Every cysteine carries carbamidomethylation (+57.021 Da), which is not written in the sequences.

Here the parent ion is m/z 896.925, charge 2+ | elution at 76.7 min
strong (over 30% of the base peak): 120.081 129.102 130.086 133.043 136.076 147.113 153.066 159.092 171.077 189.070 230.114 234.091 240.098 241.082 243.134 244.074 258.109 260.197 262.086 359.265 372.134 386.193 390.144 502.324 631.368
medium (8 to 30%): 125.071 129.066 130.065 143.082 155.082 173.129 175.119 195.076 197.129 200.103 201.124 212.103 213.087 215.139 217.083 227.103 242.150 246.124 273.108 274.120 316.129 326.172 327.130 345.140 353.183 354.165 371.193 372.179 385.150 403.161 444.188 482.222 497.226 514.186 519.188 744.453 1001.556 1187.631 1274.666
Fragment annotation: 147.113 is y1+ +K | 260.197 is y2+ +L | 359.265 is y3+ +V | 502.324 is y4+ +E(+14.02) | 631.368 is y5+ +E | 744.453 is y6+ +L | 1001.556 is y8+ +EQ | 1187.631 is y9+ +W | 1274.666 is y10+ +S | 262.086 is b2+ +CT | 390.144 is b3+ +Q | 519.188 is b4+ +E | 129.102 is y1-H2O+ | 130.086 is y1-NH3+ | 244.074 is b2-H2O+ | 372.134 is b3-H2O+ | 133.043 is a1+ | 234.091 is a2+ | 327.130 is int. QES-H2O | 345.140 is int. QES | 353.183 is int. EQL-H2O | 354.165 is int. EE(+14.02)V-H2O | 371.193 is int. EQL | 372.179 is int. EE(+14.02)V | 385.150 is int. ESW-H2O | 386.193 is int. LEE(+14.02) | 403.161 is int. ESW | 444.188 is int. WEQ | 159.092 is imm(W)
Ranked matches:
1. CTQESWEQLEE(+14.02)VLK (90%)
Formula: C77H121N19O28S
Theoretical neutral mass: 1791.8349 Da
Explained intensity: 53%
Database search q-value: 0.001
Observed mass: 1791.835 Da

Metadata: Peptides were generated by digestion with trypsin. Recorded with HCD fragmentation (instrument: Q Exactive).